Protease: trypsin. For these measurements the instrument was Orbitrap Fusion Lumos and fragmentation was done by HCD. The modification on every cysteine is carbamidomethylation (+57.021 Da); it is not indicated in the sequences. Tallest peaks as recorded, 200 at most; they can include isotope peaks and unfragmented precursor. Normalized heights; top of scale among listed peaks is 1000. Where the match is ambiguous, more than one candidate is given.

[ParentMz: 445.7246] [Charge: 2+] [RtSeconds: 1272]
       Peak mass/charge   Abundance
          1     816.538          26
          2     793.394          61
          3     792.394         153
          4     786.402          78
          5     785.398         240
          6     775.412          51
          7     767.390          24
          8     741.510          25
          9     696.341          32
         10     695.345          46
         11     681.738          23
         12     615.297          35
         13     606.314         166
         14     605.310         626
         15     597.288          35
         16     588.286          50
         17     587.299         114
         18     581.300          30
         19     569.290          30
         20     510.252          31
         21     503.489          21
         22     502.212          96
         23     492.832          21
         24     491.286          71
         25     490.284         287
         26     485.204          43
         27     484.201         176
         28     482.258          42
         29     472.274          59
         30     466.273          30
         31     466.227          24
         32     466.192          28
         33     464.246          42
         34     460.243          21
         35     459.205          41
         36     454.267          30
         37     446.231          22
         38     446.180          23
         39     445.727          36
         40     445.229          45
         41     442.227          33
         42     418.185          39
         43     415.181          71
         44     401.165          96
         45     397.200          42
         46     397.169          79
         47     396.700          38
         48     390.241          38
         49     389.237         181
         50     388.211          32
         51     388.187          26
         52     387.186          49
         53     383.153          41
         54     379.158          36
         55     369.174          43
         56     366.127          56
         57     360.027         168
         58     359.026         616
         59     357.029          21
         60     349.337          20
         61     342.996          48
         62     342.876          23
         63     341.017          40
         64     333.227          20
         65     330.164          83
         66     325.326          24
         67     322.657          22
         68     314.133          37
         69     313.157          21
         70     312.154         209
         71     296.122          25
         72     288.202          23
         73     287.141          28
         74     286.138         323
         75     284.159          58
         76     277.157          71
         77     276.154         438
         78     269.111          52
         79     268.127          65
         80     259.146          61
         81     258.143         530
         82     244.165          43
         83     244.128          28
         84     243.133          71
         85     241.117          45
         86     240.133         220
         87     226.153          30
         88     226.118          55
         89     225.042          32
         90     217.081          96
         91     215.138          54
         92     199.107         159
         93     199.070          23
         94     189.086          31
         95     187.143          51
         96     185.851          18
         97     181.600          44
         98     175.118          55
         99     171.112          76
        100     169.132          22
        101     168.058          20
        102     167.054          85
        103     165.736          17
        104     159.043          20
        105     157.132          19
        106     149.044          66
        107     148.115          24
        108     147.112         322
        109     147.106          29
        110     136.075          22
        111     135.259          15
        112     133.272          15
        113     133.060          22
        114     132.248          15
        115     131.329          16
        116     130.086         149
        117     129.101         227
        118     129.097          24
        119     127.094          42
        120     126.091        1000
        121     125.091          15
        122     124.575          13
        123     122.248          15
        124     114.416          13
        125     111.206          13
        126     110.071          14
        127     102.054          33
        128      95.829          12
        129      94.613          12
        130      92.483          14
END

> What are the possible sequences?
#1 DAVESIEK - very high, 98%

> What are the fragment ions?
* 147.112 = y1
* 276.154 = y2
* 389.237 = y3
* 605.310 = y5
* 775.412 = y7
* 388.211 = y7^2+
* 286.138 = b3
* 415.181 = b4
* 502.212 = b5
* 615.297 = b6
* 129.101 = y1-H2O
* 130.086 = y1-NH3
* 587.299 = y5-H2O
* 588.286 = y5-NH3
* 268.127 = b3-H2O
* 397.169 = b4-H2O
* 484.201 = b5-H2O
* 597.288 = b6-H2O
* 258.143 = a3
* 387.186 = a4
* 445.727 = parent^2+
* 312.154 = int. ESI-H2O
* 330.164 = int. ESI
* 459.205 = int. ESIE
* 102.054 = imm E
* 148.115 = y1 iso1
* 259.146 = a3 iso1
* 277.157 = y2 iso1
* 287.141 = b3 iso1
* 313.157 = int. ESI-H2O iso1
* 388.187 = a4 iso1
* 390.241 = y3 iso1
* 446.231 = parent^2+ iso1
* 485.204 = b5-H2O iso1
* 606.314 = y5 iso1

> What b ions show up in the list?
b3, b4, b5 and b6.